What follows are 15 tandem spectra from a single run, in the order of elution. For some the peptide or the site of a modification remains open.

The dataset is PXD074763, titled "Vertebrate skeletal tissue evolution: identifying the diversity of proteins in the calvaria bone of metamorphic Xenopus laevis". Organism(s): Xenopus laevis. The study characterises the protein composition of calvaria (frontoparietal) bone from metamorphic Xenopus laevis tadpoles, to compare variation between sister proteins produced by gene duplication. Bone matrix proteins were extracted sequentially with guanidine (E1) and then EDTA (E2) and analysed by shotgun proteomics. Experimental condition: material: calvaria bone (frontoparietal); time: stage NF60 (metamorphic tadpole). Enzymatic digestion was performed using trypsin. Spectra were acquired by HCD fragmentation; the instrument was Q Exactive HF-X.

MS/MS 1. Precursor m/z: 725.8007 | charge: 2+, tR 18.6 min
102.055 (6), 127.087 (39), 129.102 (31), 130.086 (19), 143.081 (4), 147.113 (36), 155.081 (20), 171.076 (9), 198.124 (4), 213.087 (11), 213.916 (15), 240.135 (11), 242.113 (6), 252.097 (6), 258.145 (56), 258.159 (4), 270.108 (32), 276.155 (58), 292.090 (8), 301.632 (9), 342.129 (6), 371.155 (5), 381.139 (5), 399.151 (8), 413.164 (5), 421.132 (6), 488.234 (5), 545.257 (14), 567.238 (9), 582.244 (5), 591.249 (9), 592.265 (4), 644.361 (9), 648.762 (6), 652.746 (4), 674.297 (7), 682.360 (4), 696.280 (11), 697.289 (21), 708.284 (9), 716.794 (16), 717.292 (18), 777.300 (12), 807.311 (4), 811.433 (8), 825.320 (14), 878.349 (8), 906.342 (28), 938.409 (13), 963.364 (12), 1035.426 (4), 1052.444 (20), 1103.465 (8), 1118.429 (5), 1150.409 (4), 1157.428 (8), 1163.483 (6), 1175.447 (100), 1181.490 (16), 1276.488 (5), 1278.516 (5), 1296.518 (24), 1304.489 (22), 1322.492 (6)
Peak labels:
- y1 +K, 147.113
- y2 +E, 276.155
- y4 +PD, 488.234
- y5 +G, 545.257
- y6 +E, 674.297
- y7 +E[Cation:Na], 825.320
- y7++, 413.164
- y8 +L, 938.409
- y9 +N, 1052.444
- y10 +E, 1181.490
- y10++, 591.249
- y11 +D, 1296.518
- y11++, 648.762
- y12++ +P, 697.289
- b2 +GP, 155.081
- b3 +D, 270.108
- b4 +E, 399.151
- b7 +NLE[Cation:Na], 777.300
- b8 +E, 906.342
- b9 +G, 963.364
- b11 +PD, 1175.447
- b12 +E, 1304.489
- y1-H2O, 129.102
- y1-NH3, 130.086
- y2-H2O, 258.145
- y7-H2O, 807.311
- y9-NH3, 1035.426
- y10-H2O, 1163.483
- y10-H2O++, 582.244
- y11-H2O, 1278.516
- b3-H2O, 252.097
- b4-H2O, 381.139
- b11-H2O, 1157.428
- a2, 127.087
- a3, 242.113
- a4, 371.155
- a8, 878.349
- a12, 1276.488
- parent-H2O++, 716.794
- parent-NH3++, 717.292
- int(PD), 213.087
- int(PDE), 342.129
- E immonium, 102.055
Likeliest peptide: GPDENLEEGPDEK and a sodium ion in place of a proton (+21.982 Da), position not fixed by the fragments
Chance of being right: 90%

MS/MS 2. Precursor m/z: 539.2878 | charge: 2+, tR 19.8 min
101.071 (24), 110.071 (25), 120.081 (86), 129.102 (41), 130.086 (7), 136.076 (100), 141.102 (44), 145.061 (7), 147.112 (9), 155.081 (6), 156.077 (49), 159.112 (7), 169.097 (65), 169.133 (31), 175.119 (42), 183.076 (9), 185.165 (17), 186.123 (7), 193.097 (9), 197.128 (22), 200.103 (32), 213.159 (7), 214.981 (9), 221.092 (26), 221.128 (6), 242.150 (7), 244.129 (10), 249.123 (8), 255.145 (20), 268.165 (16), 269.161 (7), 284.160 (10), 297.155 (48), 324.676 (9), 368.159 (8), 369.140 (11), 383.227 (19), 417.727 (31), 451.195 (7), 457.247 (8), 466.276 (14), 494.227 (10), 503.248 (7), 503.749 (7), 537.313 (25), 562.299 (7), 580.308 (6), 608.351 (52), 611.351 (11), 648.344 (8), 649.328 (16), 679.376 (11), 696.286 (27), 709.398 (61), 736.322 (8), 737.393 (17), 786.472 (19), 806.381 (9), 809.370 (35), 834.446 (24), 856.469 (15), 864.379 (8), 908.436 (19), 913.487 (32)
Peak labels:
- y1 +R, 175.119
- y3 +YK, 466.276
- y4 +A, 537.313
- y4++, 269.161
- y5 +A, 608.351
- y6 +T, 709.398
- y7 +F, 856.469
- y8 +G, 913.487
- y8++, 457.247
- b2 +YG, 221.092
- b3 +F, 368.159
- b4-H2O, 451.195
- a2, 193.097
- int(TAA), 244.129
- F immonium, 120.081
- Y immonium, 136.076
Likeliest peptide: YGFTAAYKR as its M+1 isotope
Chance of being right: 90%

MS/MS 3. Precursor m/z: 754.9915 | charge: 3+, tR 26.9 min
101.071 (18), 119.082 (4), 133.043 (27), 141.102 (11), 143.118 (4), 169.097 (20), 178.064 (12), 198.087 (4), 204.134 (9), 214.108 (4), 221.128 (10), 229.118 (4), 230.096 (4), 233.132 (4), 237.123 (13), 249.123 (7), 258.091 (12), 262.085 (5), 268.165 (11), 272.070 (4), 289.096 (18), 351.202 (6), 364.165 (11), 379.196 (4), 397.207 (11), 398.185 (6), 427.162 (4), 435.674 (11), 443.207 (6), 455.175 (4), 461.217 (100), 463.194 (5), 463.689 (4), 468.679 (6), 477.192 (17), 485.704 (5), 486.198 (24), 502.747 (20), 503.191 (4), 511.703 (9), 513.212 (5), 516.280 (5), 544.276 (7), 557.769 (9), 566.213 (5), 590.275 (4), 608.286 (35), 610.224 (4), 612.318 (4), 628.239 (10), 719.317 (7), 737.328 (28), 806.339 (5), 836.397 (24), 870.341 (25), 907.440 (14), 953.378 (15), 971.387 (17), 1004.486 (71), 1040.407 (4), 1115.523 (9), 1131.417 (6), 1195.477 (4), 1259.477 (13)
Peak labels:
- y2 +GK, 204.134
- y3 +C[Carbamidomethyl], 364.165
- y4 +P, 461.217
- y5 +F, 608.286
- y6 +E, 737.328
- y7 +V, 836.397
- y8 +A, 907.440
- y9 +P, 1004.486
- y9++, 502.747
- b3 +M[Oxidation]LH, 398.185
- b4 +D, 513.212
- b5 +D, 628.239
- b7 +QN, 870.341
- b7++, 435.674
- b8 +T, 971.387
- b8++, 486.198
- b9 +C[Carbamidomethyl], 1131.417
- b9++, 566.213
- b10 +Q, 1259.477
- y4-H2O, 443.207
- y6-H2O, 719.317
- y10-NH3, 1115.523
- y10-H2O++, 557.769
- b5-H2O, 610.224
- b7-CH4SO, 806.339
- b7-NH3++, 427.162
- b8-H2O, 953.378
- b8-H2O++, 477.192
- b10-CH4SO, 1195.477
- a2, 233.132
- int(PA-CO), 141.102
- int(PA), 169.097
- int(VE), 229.118
- int(PC[Carbamidomethyl]-CO), 230.096
- int(PC[Carbamidomethyl]), 258.091
- int(TC[Carbamidomethyl]), 262.085
- int(PAV), 268.165
- int(C[Carbamidomethyl]Q), 289.096
- int(PAVE), 397.207
- int(PAVEF), 544.276
- Q immonium, 101.071
- C(cam) immonium, 133.043
Likeliest peptide: M[Oxidation]LHDDQNTC[Carbamidomethyl]QPAVEFPC[Carbamidomethyl]GK
Chance of being right: 80%
Not ruled out: MLH[Oxidation]DDQNTC[Carbamidomethyl]QPAVEFPC[Carbamidomethyl]GK (15%)
Localization is not certain.

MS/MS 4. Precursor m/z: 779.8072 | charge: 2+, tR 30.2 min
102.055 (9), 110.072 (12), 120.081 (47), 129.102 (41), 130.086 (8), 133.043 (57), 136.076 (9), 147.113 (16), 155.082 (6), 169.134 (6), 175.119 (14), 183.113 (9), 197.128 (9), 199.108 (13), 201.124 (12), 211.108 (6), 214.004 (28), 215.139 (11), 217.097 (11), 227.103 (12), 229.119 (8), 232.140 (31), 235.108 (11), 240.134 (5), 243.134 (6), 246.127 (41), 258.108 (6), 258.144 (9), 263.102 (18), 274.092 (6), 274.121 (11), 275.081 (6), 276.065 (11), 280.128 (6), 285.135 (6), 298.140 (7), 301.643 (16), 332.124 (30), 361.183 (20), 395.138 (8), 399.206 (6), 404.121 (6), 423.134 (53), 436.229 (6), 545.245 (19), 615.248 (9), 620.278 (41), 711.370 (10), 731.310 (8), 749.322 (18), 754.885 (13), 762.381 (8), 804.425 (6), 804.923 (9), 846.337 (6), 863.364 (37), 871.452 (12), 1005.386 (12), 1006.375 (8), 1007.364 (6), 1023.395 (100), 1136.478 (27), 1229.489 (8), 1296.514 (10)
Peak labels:
- y1 +R, 175.119
- y2 +G, 232.140
- y3 +E, 361.183
- y5 +GW[Oxidation], 620.278
- y6 +E, 749.322
- y7 +N, 863.364
- y8 +C[Carbamidomethyl], 1023.395
- y9 +I, 1136.478
- y10 +C[Carbamidomethyl], 1296.514
- b2 +FD, 263.102
- b3 +C[Carbamidomethyl], 423.134
- y4-H2O, 545.245
- y6-H2O, 731.310
- y7-NH3, 846.337
- y8-H2O, 1005.386
- y8-NH3, 1006.375
- a2, 235.108
- a3, 395.138
- int(C[Carbamidomethyl]I-CO), 246.127
- int(C[Carbamidomethyl]I), 274.121
- int(C[Carbamidomethyl]N), 275.081
- int(DC[Carbamidomethyl]), 276.065
- int(W[Oxidation]E), 332.124
- int(C[Carbamidomethyl]NE), 404.121
- E immonium, 102.055
- F immonium, 120.081
- C(cam) immonium, 133.043
Likeliest peptide: FDC[Carbamidomethyl]IC[Carbamidomethyl]NEGW[Oxidation]EGR
Chance of being right: 75%
Not ruled out: another sequence or form (25%)

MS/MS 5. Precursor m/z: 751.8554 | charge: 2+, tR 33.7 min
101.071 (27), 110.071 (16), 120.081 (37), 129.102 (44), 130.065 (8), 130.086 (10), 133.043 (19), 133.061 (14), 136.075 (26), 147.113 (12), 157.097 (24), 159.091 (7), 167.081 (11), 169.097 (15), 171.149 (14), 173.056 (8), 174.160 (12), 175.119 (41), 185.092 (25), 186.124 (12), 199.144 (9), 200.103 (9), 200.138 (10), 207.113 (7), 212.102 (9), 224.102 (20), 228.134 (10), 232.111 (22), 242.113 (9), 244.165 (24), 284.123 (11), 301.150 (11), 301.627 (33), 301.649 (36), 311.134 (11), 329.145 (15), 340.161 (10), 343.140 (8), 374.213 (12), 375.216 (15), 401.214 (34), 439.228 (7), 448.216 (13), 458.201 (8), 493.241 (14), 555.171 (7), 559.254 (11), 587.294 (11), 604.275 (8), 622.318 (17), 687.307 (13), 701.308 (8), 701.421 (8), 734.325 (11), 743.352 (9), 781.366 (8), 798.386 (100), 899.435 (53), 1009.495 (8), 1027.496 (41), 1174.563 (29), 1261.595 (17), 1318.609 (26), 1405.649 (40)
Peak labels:
- y1 +R, 175.119
- y3 +PE, 401.214
- y4 +W, 587.294
- y6 +PN, 798.386
- y7 +T, 899.435
- y8 +Q, 1027.496
- y9 +F, 1174.563
- y10 +S, 1261.595
- y11 +G, 1318.609
- y12 +S, 1405.649
- b2 +PS, 185.092
- b3 +G, 242.113
- b4 +S, 329.145
- b6 +FQ, 604.275
- y6-NH3, 781.366
- b2-H2O, 167.081
- b3-H2O, 224.102
- b4-H2O, 311.134
- b5-H2O, 458.201
- b7-H2O, 687.307
- a2, 157.097
- a4, 301.150
- int(PN), 212.102
- Q immonium, 101.071
- F immonium, 120.081
- W immonium, 159.091
Likeliest peptide: PSGSFQTPNWPER
Chance of being right: 99%

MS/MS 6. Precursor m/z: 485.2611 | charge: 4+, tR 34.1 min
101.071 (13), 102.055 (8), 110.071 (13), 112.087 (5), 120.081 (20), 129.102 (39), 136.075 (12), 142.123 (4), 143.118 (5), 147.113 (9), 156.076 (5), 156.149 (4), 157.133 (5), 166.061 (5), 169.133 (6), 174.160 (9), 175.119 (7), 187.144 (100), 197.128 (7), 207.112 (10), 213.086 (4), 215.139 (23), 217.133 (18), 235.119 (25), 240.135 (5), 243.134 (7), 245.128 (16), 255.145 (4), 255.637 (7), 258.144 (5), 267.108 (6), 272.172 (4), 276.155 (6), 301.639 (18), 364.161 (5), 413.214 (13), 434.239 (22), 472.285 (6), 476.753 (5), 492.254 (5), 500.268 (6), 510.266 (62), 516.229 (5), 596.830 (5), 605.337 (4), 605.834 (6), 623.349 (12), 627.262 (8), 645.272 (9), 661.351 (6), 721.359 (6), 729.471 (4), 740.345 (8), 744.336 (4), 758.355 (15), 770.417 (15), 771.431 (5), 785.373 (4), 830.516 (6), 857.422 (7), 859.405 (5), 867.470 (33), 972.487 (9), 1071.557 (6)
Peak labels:
- y1 +K, 147.113
- y2 +E, 276.155
- y3 +H, 413.214
- y3++, 207.112
- y4 +P, 510.266
- y4++, 255.637
- y5 +L, 623.349
- y6 +F, 770.417
- y7 +P, 867.470
- y7++, 434.239
- b2 +TI, 215.139
- b7, 859.405
- b8 +I, 972.487
- b9 +V, 1071.557
- y1-H2O, 129.102
- y2-H2O, 258.144
- y4-H2O, 492.254
- y5-H2O, 605.337
- b2-H2O, 197.128
- a2, 187.144
- int(PF-CO), 217.133
- int(PH), 235.119
- int(IE), 243.134
- int(PF), 245.128
- int(HE), 267.108
- int(PHE), 364.161
- int(IEEK), 500.268
- int(EEKE), 516.229
- E immonium, 102.055
- H immonium, 110.071
- F immonium, 120.081
Likeliest peptide: TIEEKEEIVPFLPHEK
Chance of being right: 99%

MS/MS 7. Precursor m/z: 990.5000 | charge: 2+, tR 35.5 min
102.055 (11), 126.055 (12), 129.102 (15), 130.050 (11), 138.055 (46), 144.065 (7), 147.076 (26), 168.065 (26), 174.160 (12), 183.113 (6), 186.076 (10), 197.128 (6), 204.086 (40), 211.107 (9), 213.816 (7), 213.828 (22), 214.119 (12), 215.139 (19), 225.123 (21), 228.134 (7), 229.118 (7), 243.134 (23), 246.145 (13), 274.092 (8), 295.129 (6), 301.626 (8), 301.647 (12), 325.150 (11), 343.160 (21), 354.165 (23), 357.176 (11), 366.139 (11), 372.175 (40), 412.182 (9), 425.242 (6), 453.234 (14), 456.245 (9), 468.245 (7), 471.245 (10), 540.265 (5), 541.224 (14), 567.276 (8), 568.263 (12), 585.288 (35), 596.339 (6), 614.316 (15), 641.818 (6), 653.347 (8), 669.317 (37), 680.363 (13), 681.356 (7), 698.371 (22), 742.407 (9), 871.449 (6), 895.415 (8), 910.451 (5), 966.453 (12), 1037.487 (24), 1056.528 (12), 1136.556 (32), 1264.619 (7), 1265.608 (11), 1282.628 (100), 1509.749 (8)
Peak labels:
- y1 +Q, 147.076
- y2 +V, 246.145
- y6, 614.316
- y7 +K, 742.407
- y8 +E, 871.449
- y10 +GQ, 1056.528
- y12 +PE, 1282.628
- y12++, 641.818
- y14 +NI, 1509.749
- b2 +EI, 243.134
- b3 +E, 372.175
- b4 +V, 471.245
- b5 +N, 585.288
- b6 +I, 698.371
- y1-NH3, 130.050
- y2-H2O, 228.134
- y2-NH3, 229.118
- y12-H2O, 1264.619
- y12-NH3, 1265.608
- b2-H2O, 225.123
- b3-H2O, 354.165
- b4-H2O, 453.234
- b5-H2O, 567.276
- b5-NH3, 568.263
- b6-H2O, 680.363
- a1, 102.055
- a2, 215.139
- int(VN), 214.119
- int(EVN-H2O), 325.150
- int(EVN), 343.160
- int(PEGQ), 412.182
- int(IEVN), 456.245
- int(PEAAV), 468.245
- int(PEGQE), 541.224
- int(PEGQEK), 669.317
Likeliest peptide: EIEVNIPEGQEKPEAAVQ
Chance of being right: 99%

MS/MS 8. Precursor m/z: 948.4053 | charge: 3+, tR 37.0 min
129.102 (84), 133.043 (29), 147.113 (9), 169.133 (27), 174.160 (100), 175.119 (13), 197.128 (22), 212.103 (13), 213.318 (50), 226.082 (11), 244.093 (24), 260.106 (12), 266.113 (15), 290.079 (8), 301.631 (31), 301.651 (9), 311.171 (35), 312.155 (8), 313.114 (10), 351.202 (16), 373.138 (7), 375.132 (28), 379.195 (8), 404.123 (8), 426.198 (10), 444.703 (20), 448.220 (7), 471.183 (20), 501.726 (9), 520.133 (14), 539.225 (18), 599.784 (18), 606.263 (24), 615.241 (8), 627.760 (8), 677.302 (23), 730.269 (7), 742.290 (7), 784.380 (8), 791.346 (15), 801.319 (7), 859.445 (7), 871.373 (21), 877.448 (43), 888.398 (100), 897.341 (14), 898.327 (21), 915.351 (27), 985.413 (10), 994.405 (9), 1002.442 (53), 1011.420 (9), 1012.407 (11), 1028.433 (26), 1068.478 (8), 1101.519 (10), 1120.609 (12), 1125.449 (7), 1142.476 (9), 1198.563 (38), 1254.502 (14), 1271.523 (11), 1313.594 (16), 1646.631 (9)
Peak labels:
- y1 +K, 147.113
- y5, 606.263
- y6 +A, 677.302
- y7 +N, 791.346
- y8 +P, 888.398
- y8++, 444.703
- y9 +N, 1002.442
- y9++, 501.726
- y10 +V, 1101.519
- y11 +P, 1198.563
- y11++, 599.784
- y12 +D, 1313.594
- b8, 915.351
- b9 +I, 1028.433
- b10 +N, 1142.476
- b11 +E, 1271.523
- y1-H2O, 129.102
- y8-NH3, 871.373
- y9-NH3, 985.413
- b3-NH3, 266.113
- b4-NH3, 379.195
- b5-NH3, 539.225
- b8-H2O, 897.341
- b8-NH3, 898.327
- b10-NH3, 1125.449
- b11-NH3, 1254.502
- int(PV-CO), 169.133
- int(PV), 197.128
- int(NP), 212.103
- int(NE-H2O), 226.082
- int(NE), 244.093
- int(C[Carbamidomethyl]V), 260.106
- int(EC[Carbamidomethyl]), 290.079
- int(PVN), 311.171
- int(VDP), 312.155
- int(C[Carbamidomethyl]VD), 375.132
- int(NEC[Carbamidomethyl]), 404.123
- int(DPVN), 426.198
- int(C[Carbamidomethyl]DED), 520.133
- int(PLC[Carbamidomethyl]DE), 615.241
- int(PLC[Carbamidomethyl]DED), 730.269
- C(cam) immonium, 133.043
Likeliest peptide: QGPLC[Carbamidomethyl]DEDINEC[Carbamidomethyl]VDPVNPNAGC[Carbamidomethyl]NQK
Chance of being right: 99%

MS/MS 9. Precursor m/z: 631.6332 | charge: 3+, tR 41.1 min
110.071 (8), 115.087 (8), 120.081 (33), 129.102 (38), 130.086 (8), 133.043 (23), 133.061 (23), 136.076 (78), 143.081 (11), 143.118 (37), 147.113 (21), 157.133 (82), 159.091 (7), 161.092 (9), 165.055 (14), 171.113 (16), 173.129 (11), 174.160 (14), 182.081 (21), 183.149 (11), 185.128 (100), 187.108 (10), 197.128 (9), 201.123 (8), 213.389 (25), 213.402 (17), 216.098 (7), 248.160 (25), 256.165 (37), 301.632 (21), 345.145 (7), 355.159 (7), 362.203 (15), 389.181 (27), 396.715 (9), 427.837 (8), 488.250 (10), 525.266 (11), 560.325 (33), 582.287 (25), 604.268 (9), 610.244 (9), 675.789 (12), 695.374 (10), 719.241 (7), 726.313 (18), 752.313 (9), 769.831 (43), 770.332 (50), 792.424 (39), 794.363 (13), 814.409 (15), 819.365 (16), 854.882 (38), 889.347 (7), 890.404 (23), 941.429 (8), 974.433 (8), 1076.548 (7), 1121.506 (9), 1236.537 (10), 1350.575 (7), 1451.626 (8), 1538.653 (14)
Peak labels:
- y1 +K, 147.113
- y2 +T, 248.160
- y3 +N, 362.203
- y4 +Y, 525.266
- y5 +G, 582.287
- y6 +L, 695.374
- y7 +P, 792.424
- y7++, 396.715
- y10 +D[Cation:Na]FC[Carbamidomethyl], 1236.537
- y11 +N, 1350.575
- y11++, 675.789
- y12 +T, 1451.626
- y12++, 726.313
- y13 +S, 1538.653
- y13++, 769.831
- y14++ +V, 819.365
- y15++ +A, 854.882
- y16++ +A, 890.404
- b2 +IA, 185.128
- b3 +A, 256.165
- b8, 794.363
- b9 +F, 941.429
- y1-H2O, 129.102
- y1-NH3, 130.086
- a2, 157.133
- int(AA-CO), 115.087
- int(AA), 143.081
- int(AV-CO), 143.118
- int(AV), 171.113
- int(VS), 187.108
- int(TN), 216.098
- F immonium, 120.081
- C(cam) immonium, 133.043
- Y immonium, 136.076
- y13++ isotope, 770.332
Likeliest peptide: IAAVSTNDFC[Carbamidomethyl]PLGYNTK, carrying a sodium ion in place of a proton (+21.982 Da) at an undetermined site
Chance of being right: 90%

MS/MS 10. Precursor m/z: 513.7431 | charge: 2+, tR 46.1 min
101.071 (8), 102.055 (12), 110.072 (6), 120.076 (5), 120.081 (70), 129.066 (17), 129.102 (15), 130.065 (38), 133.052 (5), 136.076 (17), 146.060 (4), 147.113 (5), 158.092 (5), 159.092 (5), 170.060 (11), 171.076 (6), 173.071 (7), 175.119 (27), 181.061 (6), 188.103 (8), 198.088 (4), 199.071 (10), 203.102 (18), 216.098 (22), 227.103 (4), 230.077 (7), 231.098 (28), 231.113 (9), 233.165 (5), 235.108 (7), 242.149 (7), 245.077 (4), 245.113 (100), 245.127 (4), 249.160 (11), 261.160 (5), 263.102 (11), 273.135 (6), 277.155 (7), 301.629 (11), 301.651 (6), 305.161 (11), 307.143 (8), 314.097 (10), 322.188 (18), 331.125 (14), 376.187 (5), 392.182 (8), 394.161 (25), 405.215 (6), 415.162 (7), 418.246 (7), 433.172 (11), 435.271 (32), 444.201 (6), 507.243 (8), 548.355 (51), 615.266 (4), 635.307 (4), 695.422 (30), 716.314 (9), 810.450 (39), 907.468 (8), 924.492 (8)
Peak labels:
- y2 +PE, 245.113
- y3 +F, 392.182
- b2 +TE, 231.098
- b3 +Y, 394.161
- b4 +I, 507.243
- b5 +Q, 635.307
- y2-H2O, 227.103
- a2, 203.102
- int(YIQ), 405.215
- Q immonium, 101.071
- E immonium, 102.055
- F immonium, 120.081
- Y immonium, 136.076
Likeliest peptide: TEYIQFPE
Chance of being right: 98%

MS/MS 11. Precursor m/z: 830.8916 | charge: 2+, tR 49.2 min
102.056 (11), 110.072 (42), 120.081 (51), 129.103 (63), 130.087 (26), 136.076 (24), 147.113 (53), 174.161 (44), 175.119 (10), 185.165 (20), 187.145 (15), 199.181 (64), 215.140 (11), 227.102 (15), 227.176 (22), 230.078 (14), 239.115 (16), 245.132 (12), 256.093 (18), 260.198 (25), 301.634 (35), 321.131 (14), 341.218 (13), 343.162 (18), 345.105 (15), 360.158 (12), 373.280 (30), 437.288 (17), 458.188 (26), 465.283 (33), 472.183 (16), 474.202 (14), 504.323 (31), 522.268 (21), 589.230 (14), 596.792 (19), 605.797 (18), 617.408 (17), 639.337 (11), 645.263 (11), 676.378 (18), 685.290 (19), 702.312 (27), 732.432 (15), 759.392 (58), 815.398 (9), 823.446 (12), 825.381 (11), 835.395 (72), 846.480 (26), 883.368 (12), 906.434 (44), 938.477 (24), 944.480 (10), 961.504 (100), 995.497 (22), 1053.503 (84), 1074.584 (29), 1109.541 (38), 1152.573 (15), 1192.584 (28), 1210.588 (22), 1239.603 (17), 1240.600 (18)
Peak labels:
- y1 +R, 175.119
- y4 +EAF, 522.268
- y7 +PTD, 835.395
- y8 +A, 906.434
- y9 +F, 1053.503
- y10 +V, 1152.573
- y11 +S, 1239.603
- b8, 825.381
- b3-H2O, 256.093
- a1, 102.056
- F immonium, 120.081
- y11 isotope, 1240.600
Likeliest peptide: EGSFSVFAPTDEAFR as its M+1 isotope
Chance of being right: 99%

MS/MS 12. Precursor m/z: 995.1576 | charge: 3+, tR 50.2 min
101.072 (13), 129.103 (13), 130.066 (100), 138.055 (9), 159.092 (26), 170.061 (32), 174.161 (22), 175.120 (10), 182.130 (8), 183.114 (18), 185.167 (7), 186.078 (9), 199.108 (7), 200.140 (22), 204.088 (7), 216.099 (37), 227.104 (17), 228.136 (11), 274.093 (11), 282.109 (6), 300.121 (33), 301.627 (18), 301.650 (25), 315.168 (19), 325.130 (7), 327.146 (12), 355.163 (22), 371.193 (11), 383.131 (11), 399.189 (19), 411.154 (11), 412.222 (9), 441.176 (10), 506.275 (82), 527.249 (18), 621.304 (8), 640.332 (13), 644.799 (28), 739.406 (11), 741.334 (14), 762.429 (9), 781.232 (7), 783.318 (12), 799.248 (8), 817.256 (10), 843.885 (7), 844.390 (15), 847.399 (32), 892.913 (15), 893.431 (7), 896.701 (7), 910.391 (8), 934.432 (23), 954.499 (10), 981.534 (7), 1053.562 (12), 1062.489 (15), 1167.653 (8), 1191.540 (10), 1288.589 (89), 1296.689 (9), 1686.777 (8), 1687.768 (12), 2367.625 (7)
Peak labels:
- y1 +R, 175.120
- y4 +PYA, 506.275
- y5 +D, 621.304
- y7 +PE, 847.399
- y8 +S, 934.432
- y9 +Q, 1062.489
- y10 +E, 1191.540
- y11 +P, 1288.589
- y11++, 644.799
- y15, 1686.777
- y15++, 843.885
- b2 +TN, 216.099
- b3 +V, 315.168
- b4 +P, 412.222
- b9, 954.499
- b10 +V, 1053.562
- int(PSD-H2O), 282.109
- int(PSD), 300.121
- int(PEQ), 355.163
- int(PSDV), 399.189
- int(PSQVD), 527.249
- int(PSQVDL), 640.332
- Q immonium, 101.072
- y15++ isotope, 844.390
- y15 isotope, 1687.768
Likeliest peptide: TNVPSQVDLVIEPSDVPEQSPEDPYAR as its M+2 isotope
Chance of being right: 99%

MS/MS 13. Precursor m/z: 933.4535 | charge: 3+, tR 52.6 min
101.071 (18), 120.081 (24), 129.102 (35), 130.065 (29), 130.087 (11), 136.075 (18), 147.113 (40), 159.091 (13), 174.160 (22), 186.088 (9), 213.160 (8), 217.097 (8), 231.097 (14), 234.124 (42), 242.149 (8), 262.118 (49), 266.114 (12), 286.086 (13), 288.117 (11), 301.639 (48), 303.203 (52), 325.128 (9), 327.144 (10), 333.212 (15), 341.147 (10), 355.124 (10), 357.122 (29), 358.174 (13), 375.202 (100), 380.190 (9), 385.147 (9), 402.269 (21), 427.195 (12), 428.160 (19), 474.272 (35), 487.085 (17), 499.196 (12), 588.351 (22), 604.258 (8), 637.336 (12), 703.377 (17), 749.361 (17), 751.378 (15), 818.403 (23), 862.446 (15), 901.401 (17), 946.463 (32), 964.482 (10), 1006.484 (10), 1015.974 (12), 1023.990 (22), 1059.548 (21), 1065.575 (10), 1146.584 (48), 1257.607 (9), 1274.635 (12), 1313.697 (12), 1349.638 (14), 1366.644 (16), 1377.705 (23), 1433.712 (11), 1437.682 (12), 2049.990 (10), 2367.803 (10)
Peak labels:
- y1 +K, 147.113
- y3 +GV, 303.203
- y4 +V, 402.269
- y5 +W, 588.351
- y6 +D, 703.377
- y7 +D, 818.403
- y8 +Q, 946.463
- y9 +L, 1059.548
- y10 +S, 1146.584
- y11 +Q, 1274.635
- y20++, 1023.990
- b2 +NF, 262.118
- b3 +I, 375.202
- b4 +V, 474.272
- b5 +Y, 637.336
- b6 +N, 751.378
- y1-H2O, 129.102
- y1-NH3, 130.087
- y11-NH3, 1257.607
- b3-NH3, 358.174
- a2, 234.124
- int(IV), 213.160
- int(LQ), 242.149
- int(PGTGN), 427.195
- Q immonium, 101.071
- F immonium, 120.081
- Y immonium, 136.075
- W immonium, 159.091
Likeliest peptide: NFIVYNPGTGNSTSAQSLQDDWVGVK as its M+1 isotope
Chance of being right: 99%

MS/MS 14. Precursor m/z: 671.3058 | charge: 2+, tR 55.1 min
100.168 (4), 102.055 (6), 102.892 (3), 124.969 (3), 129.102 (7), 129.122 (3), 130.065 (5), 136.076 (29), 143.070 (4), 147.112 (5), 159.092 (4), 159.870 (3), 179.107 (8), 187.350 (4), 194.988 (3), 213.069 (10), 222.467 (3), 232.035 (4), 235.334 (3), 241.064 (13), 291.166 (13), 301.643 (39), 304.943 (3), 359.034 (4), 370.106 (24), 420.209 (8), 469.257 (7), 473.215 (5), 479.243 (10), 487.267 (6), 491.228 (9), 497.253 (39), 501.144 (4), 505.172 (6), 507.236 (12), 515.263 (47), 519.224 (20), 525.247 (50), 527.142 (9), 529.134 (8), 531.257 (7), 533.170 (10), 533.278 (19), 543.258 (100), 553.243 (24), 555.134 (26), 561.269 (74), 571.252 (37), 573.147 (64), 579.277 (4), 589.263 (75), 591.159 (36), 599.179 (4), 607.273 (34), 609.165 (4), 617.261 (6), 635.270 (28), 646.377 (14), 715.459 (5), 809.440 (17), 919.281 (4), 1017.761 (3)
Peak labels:
- y1 +K, 147.112
- y3 +GS, 291.166
- y4 +E, 420.209
- y6 +IL, 646.377
- y7 +Y, 809.440
- b2 +C[Pyro-carbamidomethyl]P, 241.064
- b3 +E, 370.106
- b4 +Y, 533.170
- y1-H2O, 129.102
- a2, 213.069
- a4, 505.172
- E immonium, 102.055
- Y immonium, 136.076
Likeliest peptide: C[Pyro-carbamidomethyl]PEYYILEGSK
Chance of being right: 40%
Not ruled out: another sequence or form (60%)

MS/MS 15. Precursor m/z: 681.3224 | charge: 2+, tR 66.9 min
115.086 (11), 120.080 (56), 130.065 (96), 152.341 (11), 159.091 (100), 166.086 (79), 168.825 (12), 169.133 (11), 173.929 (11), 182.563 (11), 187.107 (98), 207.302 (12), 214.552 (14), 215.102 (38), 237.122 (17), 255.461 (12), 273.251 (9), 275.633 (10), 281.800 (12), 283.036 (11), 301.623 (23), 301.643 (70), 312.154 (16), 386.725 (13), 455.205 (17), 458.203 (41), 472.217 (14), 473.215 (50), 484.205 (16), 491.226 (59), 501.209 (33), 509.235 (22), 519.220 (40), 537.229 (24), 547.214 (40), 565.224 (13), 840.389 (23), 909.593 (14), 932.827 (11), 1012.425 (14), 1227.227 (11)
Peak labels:
- y1 +F, 166.086
- y2 +A, 237.122
- b2 +DV, 215.102
- b4 +WG, 458.203
- b8, 840.389
- a2, 187.107
- int(PVD), 312.154
- int(WGID), 472.217
- F immonium, 120.080
- W immonium, 159.091
Likeliest peptide: DVWGIDGPVDAAF
Chance of being right: 80%
Not ruled out: another sequence or form (20%)